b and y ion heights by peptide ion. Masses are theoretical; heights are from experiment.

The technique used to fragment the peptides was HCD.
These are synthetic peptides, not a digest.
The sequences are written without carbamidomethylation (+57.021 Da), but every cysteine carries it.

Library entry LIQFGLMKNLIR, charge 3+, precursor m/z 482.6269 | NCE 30
m/z:175.119, rel:18, assignment:y1
m/z:227.175, rel:22, assignment:b2
m/z:288.203, rel:8, assignment:y2
m/z:387.736, rel:10, assignment:y6^2+
m/z:401.287, rel:8, assignment:y3
m/z:444.278, rel:8, assignment:y7^2+
m/z:472.789, rel:30, assignment:y8^2+
m/z:515.330, rel:30, assignment:y4
m/z:546.323, rel:75, assignment:y9^2+
m/z:610.353, rel:100, assignment:y10^2+
m/z:643.425, rel:35, assignment:y5
m/z:666.895, rel:55, assignment:y11^2+
m/z:774.465, rel:40, assignment:y6
m/z:887.549, rel:8, assignment:y7
m/z:944.571, rel:43, assignment:y8
m/z:1091.639, rel:18, assignment:y9

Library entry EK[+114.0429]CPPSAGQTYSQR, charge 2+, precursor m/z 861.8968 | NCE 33
m/z:175.119, rel:4, assignment:y1
m/z:303.178, rel:2, assignment:y2
m/z:372.188, rel:13, assignment:b2
m/z:390.210, rel:5, assignment:y3
m/z:532.218, rel:33, assignment:b3
m/z:547.765, rel:5, assignment:y10^2+
m/z:553.273, rel:4, assignment:y4
m/z:596.291, rel:43, assignment:y11^2+
m/z:654.321, rel:6, assignment:y5
m/z:676.307, rel:3, assignment:y12^2+
m/z:839.401, rel:14, assignment:y7
m/z:910.438, rel:11, assignment:y8
m/z:997.470, rel:8, assignment:y9
m/z:1094.522, rel:30, assignment:y10
m/z:1191.575, rel:100, assignment:y11
m/z:1351.606, rel:26, assignment:y12

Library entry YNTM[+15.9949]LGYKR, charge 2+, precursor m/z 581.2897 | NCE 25
m/z:175.119, rel:30, assignment:y1
m/z:278.114, rel:55, assignment:b2
m/z:303.214, rel:13, assignment:y2
m/z:379.161, rel:16, assignment:b3
m/z:392.213, rel:4, assignment:y6^2+
m/z:442.737, rel:100, assignment:y7^2+
m/z:466.277, rel:9, assignment:y3
m/z:499.758, rel:62, assignment:y8^2+
m/z:523.299, rel:59, assignment:y4
m/z:526.197, rel:12, assignment:b4
m/z:636.383, rel:50, assignment:y5
m/z:639.281, rel:6, assignment:b5
m/z:696.302, rel:2, assignment:b6
m/z:783.418, rel:33, assignment:y6
m/z:859.365, rel:5, assignment:b7
m/z:884.466, rel:72, assignment:y7
m/z:987.460, rel:4, assignment:b8
m/z:998.509, rel:11, assignment:y8

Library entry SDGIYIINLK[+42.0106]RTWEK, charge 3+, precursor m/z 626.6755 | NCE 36
m/z:147.113, rel:24, assignment:y1
m/z:203.066, rel:64, assignment:b2
m/z:260.088, rel:100, assignment:b3
m/z:276.155, rel:9, assignment:y2
m/z:373.172, rel:8, assignment:b4
m/z:462.235, rel:7, assignment:y3
m/z:501.790, rel:2, assignment:y7^2+
m/z:558.812, rel:24, assignment:y8^2+
m/z:563.282, rel:8, assignment:y4
m/z:615.354, rel:56, assignment:y9^2+
m/z:671.896, rel:30, assignment:y10^2+
m/z:719.383, rel:20, assignment:y5
m/z:753.427, rel:55, assignment:y11^2+
m/z:838.480, rel:15, assignment:y13^2+
m/z:889.489, rel:33, assignment:y6
m/z:989.530, rel:3, assignment:b9
m/z:1002.573, rel:31, assignment:y7
m/z:1116.616, rel:84, assignment:y8
m/z:1229.700, rel:71, assignment:y9
m/z:1342.784, rel:12, assignment:y10
m/z:1505.848, rel:3, assignment:y11